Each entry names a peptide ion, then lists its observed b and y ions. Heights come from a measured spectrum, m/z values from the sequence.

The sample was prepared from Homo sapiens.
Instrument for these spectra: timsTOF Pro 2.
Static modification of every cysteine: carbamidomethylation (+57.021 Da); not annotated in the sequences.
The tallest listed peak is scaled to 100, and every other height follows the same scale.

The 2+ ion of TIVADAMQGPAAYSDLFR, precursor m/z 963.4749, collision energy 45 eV
314.207 : 91 (b3)
435.271 : 33 (y3)
500.271 : 57 (b5)
571.309 : 64 (b6)
637.330 : 70 (y5)
702.349 : 47 (b7)
800.394 : 67 (y6)
830.408 : 41 (b8)
887.429 : 9 (b9)
942.468 : 19 (y8)
1039.521 : 100 (y9)
1096.542 : 80 (y10)
1126.556 : 38 (b12)
1224.601 : 98 (y11)
1289.620 : 61 (b13)
1355.641 : 39 (y12)

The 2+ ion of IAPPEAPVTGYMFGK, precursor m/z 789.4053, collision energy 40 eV
351.203 : 88 (y3)
482.243 : 36 (y4)
508.277 : 26 (b5)
579.314 : 36 (b6)
645.307 : 45 (y5)
702.328 : 41 (y6)
803.376 : 31 (y7)
999.497 : 100 (y9)
1070.534 : 46 (y10)
1096.567 : 60 (b11)
1296.629 : 54 (y12)

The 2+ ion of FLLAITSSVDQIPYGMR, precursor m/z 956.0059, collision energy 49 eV
374.244 : 38 (b3)
445.281 : 52 (b4)
526.244 : 44 (y4)
558.365 : 68 (b5)
623.297 : 100 (y5)
736.381 : 55 (y6)
746.445 : 100 (b7)
833.477 : 46 (b8)
864.440 : 61 (y7)
979.467 : 66 (y8)
1078.535 : 50 (y9)
1165.567 : 23 (y10)
1252.599 : 61 (y11)
1288.715 : 42 (b12)
1353.647 : 31 (y12)
1466.731 : 15 (y13)

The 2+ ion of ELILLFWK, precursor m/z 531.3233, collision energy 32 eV
243.134 : 41 (b2)
333.192 : 41 (y2)
356.218 : 23 (b3)
469.302 : 24 (b4)
480.261 : 48 (y3)
593.345 : 52 (y4)
706.429 : 100 (y5)
819.513 : 54 (y6)
932.597 : 15 (y7)

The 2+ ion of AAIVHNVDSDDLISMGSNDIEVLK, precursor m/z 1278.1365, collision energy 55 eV
355.234 : 11 (b4)
488.308 : 100 (y4)
492.293 : 81 (b5)
606.336 : 94 (b6)
705.404 : 99 (b7)
716.419 : 69 (y6)
820.431 : 49 (b8)
907.463 : 74 (b9)
1137.517 : 48 (b11)
1192.588 : 56 (y11)
1363.685 : 26 (b13)
1418.756 : 68 (y13)
1450.717 : 99 (b14)
1581.758 : 11 (b15)

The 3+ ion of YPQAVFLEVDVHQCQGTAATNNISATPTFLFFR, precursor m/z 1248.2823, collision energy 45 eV
322.187 : 71 (y2)
389.182 : 33 (b3)
415.732 : 6 (y6^2+)
460.219 : 48 (b4)
469.256 : 80 (y3)
559.287 : 100 (b5)
706.356 : 34 (b6)
819.440 : 52 (b7)
885.962 : 72 (y16^2+)
927.509 : 6 (y7)
936.441 : 32 (b16^2+)
1028.556 : 41 (y8)
1047.551 : 58 (b9)
1058.002 : 74 (b19^2+)
1099.594 : 50 (y9)
1162.578 : 41 (b10)
1186.625 : 31 (y10)
1241.600 : 56 (y22^2+)
1261.646 : 17 (b11)
1279.111 : 23 (b23^2+)
1291.134 : 14 (y23^2+)
1519.245 : 67 (y27^2+)
1592.780 : 33 (y28^2+)
1699.880 : 8 (y15)

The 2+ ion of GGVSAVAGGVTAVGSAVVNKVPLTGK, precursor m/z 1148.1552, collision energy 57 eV
305.182 : 58 (y3)
372.188 : 7 (b5)
471.256 : 100 (b6)
515.319 : 94 (y5)
542.293 : 51 (b7)
599.315 : 55 (b8)
614.387 : 38 (y6)
656.336 : 14 (b9)
742.482 : 30 (y7)
755.405 : 49 (b10)
856.452 : 67 (b11)
856.525 : 65 (y8)
927.489 : 54 (b12)
955.594 : 51 (y9)
1026.558 : 56 (b13)
1054.662 : 40 (y10)
1083.579 : 57 (b14)
1125.699 : 50 (y11)
1241.648 : 18 (b16)
1269.753 : 34 (y13)
1340.717 : 41 (b17)
1368.821 : 47 (y14)
1439.785 : 7 (b18)
1439.858 : 35 (y15)
1540.906 : 50 (y16)

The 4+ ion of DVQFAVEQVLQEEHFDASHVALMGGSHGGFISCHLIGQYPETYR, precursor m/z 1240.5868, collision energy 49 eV
561.267 : 70 (b5)
660.335 : 40 (b6)
665.325 : 38 (y5)
917.436 : 33 (b8)
942.459 : 7 (y15^2+)
1013.469 : 9 (y8)
1126.553 : 7 (y9)
1155.045 : 7 (b20^2+)
1168.547 : 59 (y21^2+)
1239.637 : 30 (y10)
1290.610 : 100 (y23^2+)
1376.696 : 17 (y11)